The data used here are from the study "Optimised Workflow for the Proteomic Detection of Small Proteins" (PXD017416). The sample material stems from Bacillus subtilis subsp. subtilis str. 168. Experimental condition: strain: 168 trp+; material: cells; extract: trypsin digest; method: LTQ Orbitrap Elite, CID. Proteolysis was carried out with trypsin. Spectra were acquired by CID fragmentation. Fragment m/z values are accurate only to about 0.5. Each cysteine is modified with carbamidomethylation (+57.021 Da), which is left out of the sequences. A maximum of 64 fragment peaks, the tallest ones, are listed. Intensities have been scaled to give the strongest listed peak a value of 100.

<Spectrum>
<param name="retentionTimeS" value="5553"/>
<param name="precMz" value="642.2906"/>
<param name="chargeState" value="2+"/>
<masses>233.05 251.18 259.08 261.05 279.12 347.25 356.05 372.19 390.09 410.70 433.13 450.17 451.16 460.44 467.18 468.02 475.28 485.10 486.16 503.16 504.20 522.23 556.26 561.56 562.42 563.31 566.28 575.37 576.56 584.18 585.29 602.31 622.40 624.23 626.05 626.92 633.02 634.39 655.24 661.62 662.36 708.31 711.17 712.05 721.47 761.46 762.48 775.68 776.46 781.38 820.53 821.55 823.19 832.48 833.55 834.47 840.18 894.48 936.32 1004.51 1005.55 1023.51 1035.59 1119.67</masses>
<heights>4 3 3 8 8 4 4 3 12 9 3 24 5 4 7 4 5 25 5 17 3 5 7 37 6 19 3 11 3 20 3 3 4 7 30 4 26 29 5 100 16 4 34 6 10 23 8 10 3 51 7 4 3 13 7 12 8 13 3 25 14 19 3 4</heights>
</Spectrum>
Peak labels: 233.05 -> a2, 261.05 -> b2, 372.19 -> b3-H2O, 390.09 -> b3, 433.13 -> y3-NH3, 450.17 -> y3, 451.16 -> y3 isotope, 475.28 -> a4, 485.10 -> b4-H2O, 503.16 -> b4, 504.20 -> b4 isotope, 563.31 -> y4, 634.39 -> y5, 721.47 -> b6, 781.38 -> y6, 834.47 -> b7, 894.48 -> y7, 1023.51 -> y8
Sequences that fit: {"MEEIFAICDR": "99%"}
Calculated monoisotopic mass: 1282.5686 Da; Explained intensity: 34%; Backbone bonds with an ion: 6 of 9; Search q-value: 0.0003; From protein: Ribose import ATP-binding protein RbsA (rbsA, P36947); Protein positions: 199-208; Precursor neutral mass: 1282.567 Da